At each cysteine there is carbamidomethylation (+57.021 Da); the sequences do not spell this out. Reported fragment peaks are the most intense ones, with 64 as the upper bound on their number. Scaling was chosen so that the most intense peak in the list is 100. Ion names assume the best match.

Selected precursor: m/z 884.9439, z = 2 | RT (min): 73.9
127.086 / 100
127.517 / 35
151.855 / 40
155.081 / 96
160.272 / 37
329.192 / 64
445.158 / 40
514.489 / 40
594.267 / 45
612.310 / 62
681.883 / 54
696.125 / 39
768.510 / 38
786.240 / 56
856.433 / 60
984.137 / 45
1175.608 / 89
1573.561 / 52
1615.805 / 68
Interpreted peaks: 127.086 (a2), 155.081 (b2), 329.192 (y3), 594.267 (b7), 612.310 (y6), 856.433 (y19++), 1175.608 (y13)
Ranking:
#1 GPPGPMGPPGLAGAPGEPGR (probable, 90%)
PTMs: none; Molecular formula: C77H121N23O23S; Error: +0.3 ppm; Intensity explained: 49%; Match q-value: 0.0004

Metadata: The specimen is from Sparus aurata. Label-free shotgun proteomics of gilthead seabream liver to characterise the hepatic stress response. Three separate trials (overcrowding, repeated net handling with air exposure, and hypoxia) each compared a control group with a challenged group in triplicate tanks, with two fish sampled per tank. Recorded for this sample: material: liver; trial: net handling; time: 45 days. Protease for the digest: trypsin. MS used: Q Exactive.